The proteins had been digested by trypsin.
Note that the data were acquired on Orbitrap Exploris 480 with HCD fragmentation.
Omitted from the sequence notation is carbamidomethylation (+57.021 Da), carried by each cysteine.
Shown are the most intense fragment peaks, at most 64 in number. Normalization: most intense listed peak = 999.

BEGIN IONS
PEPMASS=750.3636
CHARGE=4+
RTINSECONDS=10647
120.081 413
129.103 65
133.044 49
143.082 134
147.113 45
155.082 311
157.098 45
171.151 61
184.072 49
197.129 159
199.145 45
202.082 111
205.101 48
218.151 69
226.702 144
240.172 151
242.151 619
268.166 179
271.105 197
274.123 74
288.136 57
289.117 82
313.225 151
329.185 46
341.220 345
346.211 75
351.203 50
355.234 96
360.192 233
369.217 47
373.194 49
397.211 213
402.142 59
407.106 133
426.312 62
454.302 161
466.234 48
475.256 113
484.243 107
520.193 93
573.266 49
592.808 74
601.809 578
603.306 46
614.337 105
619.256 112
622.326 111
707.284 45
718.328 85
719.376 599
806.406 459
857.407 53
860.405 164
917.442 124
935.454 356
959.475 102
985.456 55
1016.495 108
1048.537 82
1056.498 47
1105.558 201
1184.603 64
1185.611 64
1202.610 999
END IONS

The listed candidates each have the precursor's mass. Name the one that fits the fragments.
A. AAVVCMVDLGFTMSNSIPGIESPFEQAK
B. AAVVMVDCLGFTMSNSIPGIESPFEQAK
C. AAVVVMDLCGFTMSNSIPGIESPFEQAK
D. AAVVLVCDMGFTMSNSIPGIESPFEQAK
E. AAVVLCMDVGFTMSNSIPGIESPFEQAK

E, namely AAVVLCMDVGFTMSNSIPGIESPFEQAK. b and y ions matched in the spectrum: 18 for A, 18 for B, 18 for C, 19 for D and 21 for E.

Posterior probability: 99%
Fragment assignments: [(1202.610, "y11"), (242.151, "b3"), (719.376, "y6"), (601.809, "y11(2+)"), (806.406, "y7"), (120.081, "imm. F"), (935.454, "y8"), (341.220, "b4"), (155.082, "internal PG"), (360.192, "y6(2+)"), (397.211, "internal PGIE"), (1105.558, "y10"), (271.105, "internal SNS-H2O"), (268.166, "internal IPG"), (860.405, "b8"), (454.302, "b5"), (313.225, "a4"), (143.082, "b2"), (407.106, "internal CMD"), (917.442, "y8-H2O"), (475.256, "y4"), (622.326, "y5"), (202.082, "internal SN"), (1016.495, "b10"), (484.243, "internal PGIES"), (614.337, "b6"), (959.475, "b9"), (520.193, "internal LCMD"), (289.117, "internal SNS"), (1048.537, "y9"), (346.211, "y3"), (274.123, "internal LC"), (592.808, "y11-H2O(2+)"), (218.151, "y2"), (129.103, "y1-H2O"), (1185.611, "y11-H2O M+1"), (1184.603, "y11-H2O"), (426.312, "a5"), (171.151, "internal VV-CO"), (184.072, "internal SN-H2O"), (373.194, "internal VLC"), (573.266, "internal PFEQA"), (133.044, "imm. C(cam)"), (329.185, "y3-NH3"), (147.113, "y1"), (157.098, "internal VG"), (199.145, "internal VV")]